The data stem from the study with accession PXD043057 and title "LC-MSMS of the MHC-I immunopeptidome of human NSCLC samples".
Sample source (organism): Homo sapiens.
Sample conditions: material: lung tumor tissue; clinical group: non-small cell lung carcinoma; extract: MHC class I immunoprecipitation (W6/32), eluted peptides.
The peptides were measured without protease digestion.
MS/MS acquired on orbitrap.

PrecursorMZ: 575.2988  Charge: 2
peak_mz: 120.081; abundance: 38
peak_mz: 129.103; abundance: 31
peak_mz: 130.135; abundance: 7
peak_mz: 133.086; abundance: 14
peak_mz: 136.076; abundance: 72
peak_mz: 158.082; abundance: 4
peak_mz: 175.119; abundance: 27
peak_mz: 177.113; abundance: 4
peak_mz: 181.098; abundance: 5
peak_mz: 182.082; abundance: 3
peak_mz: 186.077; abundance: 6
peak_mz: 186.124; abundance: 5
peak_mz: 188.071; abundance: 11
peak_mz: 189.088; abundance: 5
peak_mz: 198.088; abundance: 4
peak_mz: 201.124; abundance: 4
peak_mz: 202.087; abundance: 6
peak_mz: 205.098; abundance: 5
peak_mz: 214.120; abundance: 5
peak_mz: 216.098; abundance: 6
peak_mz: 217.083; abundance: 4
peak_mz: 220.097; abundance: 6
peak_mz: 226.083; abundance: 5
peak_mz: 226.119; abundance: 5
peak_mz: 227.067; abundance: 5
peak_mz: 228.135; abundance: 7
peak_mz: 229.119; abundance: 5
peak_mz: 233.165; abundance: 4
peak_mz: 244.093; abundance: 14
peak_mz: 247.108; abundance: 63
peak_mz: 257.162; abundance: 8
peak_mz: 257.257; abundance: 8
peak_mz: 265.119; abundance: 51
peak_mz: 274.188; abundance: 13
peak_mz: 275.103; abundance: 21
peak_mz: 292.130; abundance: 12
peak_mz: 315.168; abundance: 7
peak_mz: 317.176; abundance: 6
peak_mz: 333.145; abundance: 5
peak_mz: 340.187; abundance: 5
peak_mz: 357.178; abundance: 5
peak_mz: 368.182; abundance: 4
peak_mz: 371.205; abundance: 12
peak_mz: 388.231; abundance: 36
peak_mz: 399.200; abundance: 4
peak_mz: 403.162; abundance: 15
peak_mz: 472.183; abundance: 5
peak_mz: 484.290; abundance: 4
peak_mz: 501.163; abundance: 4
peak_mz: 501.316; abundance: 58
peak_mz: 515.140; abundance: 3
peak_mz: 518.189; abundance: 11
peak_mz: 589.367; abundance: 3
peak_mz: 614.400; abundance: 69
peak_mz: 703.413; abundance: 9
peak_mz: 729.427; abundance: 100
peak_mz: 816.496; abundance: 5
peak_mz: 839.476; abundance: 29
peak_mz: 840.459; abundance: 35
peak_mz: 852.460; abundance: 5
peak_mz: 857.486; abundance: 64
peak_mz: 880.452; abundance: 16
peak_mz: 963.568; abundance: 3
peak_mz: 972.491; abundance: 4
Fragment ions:
729.427 → y6
136.076 → imm(Y)
614.400 → y5
857.486 → y7
501.316 → y4
265.119 → a2
840.459 → y7-NH3
839.476 → y7-H2O
275.103 → b2-H2O
403.162 → b3-H2O
244.093 → internal QD
274.188 → y2
292.130 → internal YQ
518.189 → b4-H2O
257.162 → y2-NH3
228.135 → internal IN
216.098 → internal QD-CO
357.178 → internal QDI
229.119 → internal DI
484.290 → y4-NH3
201.124 → internal DI-CO
Matches:
  EYQDINLRV: 90%
  EYQDILNRV: 10%
Bond coverage: 5 of 8 | Precursor neutral mass: 1148.583 Da | Order not shown by the fragments: E1-Y2, N6-L7, R8-V9